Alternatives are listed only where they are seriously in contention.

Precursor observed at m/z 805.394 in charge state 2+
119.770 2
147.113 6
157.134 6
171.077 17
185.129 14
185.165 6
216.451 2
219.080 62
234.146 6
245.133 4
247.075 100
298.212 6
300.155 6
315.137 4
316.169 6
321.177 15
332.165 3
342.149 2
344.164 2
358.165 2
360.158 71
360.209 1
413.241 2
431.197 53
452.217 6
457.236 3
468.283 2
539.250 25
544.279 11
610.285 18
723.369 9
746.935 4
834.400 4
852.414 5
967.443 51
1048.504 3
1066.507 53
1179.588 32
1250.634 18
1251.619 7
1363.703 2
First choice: DMLALVDELASMSSK (prob. 99%)
Molecular formula: C67H116N16O25S2; Calculated monoisotopic mass: 1608.7739 Da; Share of listed intensity explained: 91%; Bond coverage: 13 of 14; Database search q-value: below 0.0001; Protein match: NADH dehydrogenase (ahpF, P42974); Location: 36-50; Taxon: Bacillus subtilis; Observed mass: 1608.773 Da
Interpreted peaks: y1 147.113, y2 234.146, y3 321.177, y4 452.217, y5 539.250, y6 610.285, y7 723.369, y8 852.414, y9 967.443, y10 1066.507, y11 1179.588, y12 1250.634, y13 1363.703, b2 247.075, b3 360.158, b4 431.197, b5 544.279, y8-H2O 834.400, y10-H2O 1048.504, b3-H2O 342.149, a2 219.080, a3 332.165, int LA-CO 157.134, int LA 185.129, int ML 245.133, int LAL 298.212, int MLA 316.169

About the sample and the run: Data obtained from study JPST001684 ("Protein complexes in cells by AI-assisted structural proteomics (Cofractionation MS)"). The sample was taken from Bacillus subtilis subsp. subtilis str. 168. For digestion, trypsin was used. The peptides were measured on Q Exactive.